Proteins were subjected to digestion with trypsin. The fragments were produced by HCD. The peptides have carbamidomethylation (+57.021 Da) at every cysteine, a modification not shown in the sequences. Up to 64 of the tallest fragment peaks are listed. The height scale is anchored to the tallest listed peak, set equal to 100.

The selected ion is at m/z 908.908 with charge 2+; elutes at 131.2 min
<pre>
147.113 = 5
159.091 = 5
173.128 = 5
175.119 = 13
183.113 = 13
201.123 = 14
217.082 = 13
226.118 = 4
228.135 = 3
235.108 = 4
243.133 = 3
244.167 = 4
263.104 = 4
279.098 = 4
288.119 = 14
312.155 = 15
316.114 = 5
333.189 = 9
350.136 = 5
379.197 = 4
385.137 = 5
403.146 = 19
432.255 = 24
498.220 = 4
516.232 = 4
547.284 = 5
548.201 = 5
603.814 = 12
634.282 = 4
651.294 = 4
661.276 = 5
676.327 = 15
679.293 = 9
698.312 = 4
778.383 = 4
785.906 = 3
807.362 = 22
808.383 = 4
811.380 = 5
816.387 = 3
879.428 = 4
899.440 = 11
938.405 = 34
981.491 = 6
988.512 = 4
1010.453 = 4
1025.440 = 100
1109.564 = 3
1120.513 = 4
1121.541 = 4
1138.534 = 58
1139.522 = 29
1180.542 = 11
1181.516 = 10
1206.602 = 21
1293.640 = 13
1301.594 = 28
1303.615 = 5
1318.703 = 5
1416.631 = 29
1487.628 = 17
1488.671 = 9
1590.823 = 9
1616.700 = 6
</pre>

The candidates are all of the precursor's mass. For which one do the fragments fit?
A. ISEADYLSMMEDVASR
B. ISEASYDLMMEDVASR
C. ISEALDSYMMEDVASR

A (ISEADYLSMMEDVASR). Matched b and y ions by option: 18 for A, 13 for B and 12 for C.

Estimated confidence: 99%
Ions assigned: y9 1025.440; y10 1138.534; y8 938.405; y12 1416.631; y11 1301.594; y4 432.255; y7 807.362; internal-SEAD 403.146; y13 1487.628; y6 676.327; b3-H2O 312.155; internal-SEA 288.119; b2 201.123; y1 175.119; b2-H2O 183.113; internal-SE 217.082; y3 333.189; b6 679.293; y14 1616.700; a2 173.128; internal-ADY 350.136; y5 547.284; b6-H2O 661.276; internal-EAD 316.114; b5 516.232; y10-H2O 1120.513; y11^2 651.294; b9 1010.453; b5-H2O 498.220; internal-DY 279.098